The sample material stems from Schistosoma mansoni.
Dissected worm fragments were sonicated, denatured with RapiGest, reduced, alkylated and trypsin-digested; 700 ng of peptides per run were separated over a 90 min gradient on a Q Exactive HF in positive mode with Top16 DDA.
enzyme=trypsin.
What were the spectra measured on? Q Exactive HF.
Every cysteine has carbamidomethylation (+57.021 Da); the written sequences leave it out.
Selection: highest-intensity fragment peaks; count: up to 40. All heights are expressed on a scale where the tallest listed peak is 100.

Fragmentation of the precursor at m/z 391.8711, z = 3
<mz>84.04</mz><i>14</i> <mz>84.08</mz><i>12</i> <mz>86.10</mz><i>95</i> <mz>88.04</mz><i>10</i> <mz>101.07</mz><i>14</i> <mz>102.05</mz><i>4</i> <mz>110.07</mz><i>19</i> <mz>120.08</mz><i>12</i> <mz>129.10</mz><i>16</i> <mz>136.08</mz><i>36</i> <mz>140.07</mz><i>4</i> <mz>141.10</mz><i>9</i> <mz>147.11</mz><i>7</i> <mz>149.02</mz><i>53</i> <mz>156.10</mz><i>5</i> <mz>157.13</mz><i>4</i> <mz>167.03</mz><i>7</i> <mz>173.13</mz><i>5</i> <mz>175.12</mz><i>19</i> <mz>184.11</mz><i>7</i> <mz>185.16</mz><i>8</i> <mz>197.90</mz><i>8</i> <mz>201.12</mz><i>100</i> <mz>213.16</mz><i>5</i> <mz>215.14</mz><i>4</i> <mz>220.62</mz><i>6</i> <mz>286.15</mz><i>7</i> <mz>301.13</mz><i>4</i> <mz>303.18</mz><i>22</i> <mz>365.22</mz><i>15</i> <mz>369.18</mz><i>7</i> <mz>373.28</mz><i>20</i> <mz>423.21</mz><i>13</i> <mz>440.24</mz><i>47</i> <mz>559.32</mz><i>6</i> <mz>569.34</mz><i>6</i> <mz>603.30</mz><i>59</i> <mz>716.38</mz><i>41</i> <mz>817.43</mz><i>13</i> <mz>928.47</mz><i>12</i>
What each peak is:
201.12 → a2
86.10 → immonium L/I
603.30 → y4
440.24 → y3
716.38 → y5
136.08 → immonium Y
303.18 → y2
175.12 → y1
110.07 → immonium H
84.04 → immonium Q-NH3
101.07 → immonium Q
817.43 → y6
423.21 → y3-NH3
928.47 → y7-NH3
88.04 → a1
286.15 → y2-NH3
220.62 → y3(2+)
301.13 → internal YH
215.14 → internal TL
Proposed peptides:
* DLQTLYHQR (0.99)
Modifications: none
Elemental formula: C51H80N16O16
Cleavages seen: 6 of 8
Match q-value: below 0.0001
Neutral mass: 1172.591 Da
Stretches of unproven order: D1-Q3